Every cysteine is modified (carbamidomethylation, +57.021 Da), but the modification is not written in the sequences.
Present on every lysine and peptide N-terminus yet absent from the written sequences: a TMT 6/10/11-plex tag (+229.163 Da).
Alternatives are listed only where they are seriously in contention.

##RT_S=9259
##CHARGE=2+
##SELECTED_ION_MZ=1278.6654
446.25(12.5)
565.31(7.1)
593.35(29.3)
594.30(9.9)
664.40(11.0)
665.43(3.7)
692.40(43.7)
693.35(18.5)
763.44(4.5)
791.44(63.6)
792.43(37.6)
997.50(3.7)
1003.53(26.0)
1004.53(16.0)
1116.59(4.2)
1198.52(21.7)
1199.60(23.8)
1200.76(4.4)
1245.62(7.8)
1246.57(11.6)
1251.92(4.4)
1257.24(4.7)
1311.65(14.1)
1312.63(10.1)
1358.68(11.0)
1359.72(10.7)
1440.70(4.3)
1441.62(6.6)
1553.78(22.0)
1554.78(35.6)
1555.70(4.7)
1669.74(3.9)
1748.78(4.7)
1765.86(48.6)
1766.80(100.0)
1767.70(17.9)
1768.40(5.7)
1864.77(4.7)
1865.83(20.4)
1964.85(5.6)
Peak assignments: {"y10": 1198.52, "y11": 1311.65, "y12": 1440.70, "y13": 1553.78, "y15": 1765.86, "b2": 446.25, "b3": 593.35, "b4": 692.40, "b5": 791.44, "b7": 1003.53, "b8": 1116.59, "b9": 1245.62, "b10": 1358.68, "y8-NH3": 997.50, "y15-NH3": 1748.78, "a3": 565.31, "a4": 664.40, "a5": 763.44, "b3 13C": 594.30, "b5 13C": 792.43, "b7 13C": 1004.53, "y11 13C": 1312.63, "b10 13C": 1359.72}
Best hit: SEFVVPDLELPSW[Trp->Kynurenin]LTTGNYR
Assignment confidence: 0.35
Lower-ranked matches: none found
Measured neutral mass: 2555.316 Da

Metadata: Sample source (organism): Homo sapiens. The sample: fraction: 18. Digestion protease: trypsin. For these measurements the instrument was Orbitrap Fusion Lumos and fragmentation was done by CID. Fragment masses are of low resolution, good to about 0.5 m/z.